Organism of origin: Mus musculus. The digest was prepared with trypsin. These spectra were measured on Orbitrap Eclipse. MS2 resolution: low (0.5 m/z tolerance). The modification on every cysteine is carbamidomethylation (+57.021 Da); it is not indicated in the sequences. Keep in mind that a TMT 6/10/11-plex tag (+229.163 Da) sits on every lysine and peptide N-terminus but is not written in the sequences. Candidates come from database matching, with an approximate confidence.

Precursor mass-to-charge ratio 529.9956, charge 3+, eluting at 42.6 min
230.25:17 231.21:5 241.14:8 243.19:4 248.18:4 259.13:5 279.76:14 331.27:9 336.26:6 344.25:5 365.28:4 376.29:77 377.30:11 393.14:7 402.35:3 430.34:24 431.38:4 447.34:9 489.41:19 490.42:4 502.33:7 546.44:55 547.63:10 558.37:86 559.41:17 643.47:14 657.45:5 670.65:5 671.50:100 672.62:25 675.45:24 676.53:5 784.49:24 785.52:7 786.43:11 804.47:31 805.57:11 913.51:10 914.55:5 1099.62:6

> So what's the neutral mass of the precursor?
1586.965 Da, calculated as (m/z − 1.00728) × 3.

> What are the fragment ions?
b3^2+ 279.76 | b1 331.27 | b4^2+ 336.26 | y1 376.29 | y1 13C 377.30 | a2 402.35 | b2 430.34 | b2 13C 431.38 | y2 489.41 | y2 13C 490.42 | y3 546.44 | y3 13C 547.63 | b3 558.37 | b3 13C 559.41 | a4 643.47 | y4-H2O 657.45 | b4 671.50 | b4 13C 672.62 | y4 675.45 | y4 13C 676.53 | b5 784.49 | b5 13C 785.52 | y5 804.47 | y5 13C 805.57 | b6 913.51 | b6 13C 914.55 | b8 1099.62

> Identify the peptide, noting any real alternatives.
- TVQLIEEGIK [0.99]

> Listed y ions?
y1, y2, y3, y4 and y5.

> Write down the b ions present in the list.
b1, b2, b3, b4, b5, b6 and b8.

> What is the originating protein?
Beta-mannosidase (Manba, Q8K2I4), residues 325 to 334.